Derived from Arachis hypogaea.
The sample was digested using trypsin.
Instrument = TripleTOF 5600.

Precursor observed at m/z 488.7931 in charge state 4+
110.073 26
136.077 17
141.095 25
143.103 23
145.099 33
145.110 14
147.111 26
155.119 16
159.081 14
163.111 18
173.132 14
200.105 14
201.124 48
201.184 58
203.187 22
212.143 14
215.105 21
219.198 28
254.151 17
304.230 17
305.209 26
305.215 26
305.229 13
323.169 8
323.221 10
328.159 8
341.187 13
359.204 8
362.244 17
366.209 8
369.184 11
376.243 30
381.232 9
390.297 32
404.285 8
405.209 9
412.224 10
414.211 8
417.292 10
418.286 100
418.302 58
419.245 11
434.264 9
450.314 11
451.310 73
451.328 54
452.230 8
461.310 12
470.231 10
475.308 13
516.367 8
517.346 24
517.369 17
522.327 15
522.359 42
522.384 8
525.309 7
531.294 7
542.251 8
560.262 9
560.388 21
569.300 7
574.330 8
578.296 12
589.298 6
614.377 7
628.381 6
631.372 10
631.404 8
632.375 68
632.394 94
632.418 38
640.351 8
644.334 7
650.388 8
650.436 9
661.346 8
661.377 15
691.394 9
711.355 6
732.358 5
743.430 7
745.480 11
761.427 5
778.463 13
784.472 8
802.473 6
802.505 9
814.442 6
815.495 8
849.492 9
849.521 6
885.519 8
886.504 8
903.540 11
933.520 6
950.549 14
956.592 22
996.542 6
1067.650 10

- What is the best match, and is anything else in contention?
  [+304.2054]-LVDIGTVTAQQAK[+304.2054] (99%)

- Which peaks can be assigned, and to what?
  305.215 tag ion, 381.232 y4-NH3 2+, 390.297 a1, 418.302 b1, 451.310 y1, 517.369 b2, 522.359 y2, 525.309 y7 2+, 614.377 b3-H2O, 632.394 b3, 745.480 b4, 778.463 y4, 784.472 b5-H2O, 802.505 b5, 849.521 y5, 885.519 b6-H2O, 903.540 b6, 933.520 y6-NH3, 950.549 y6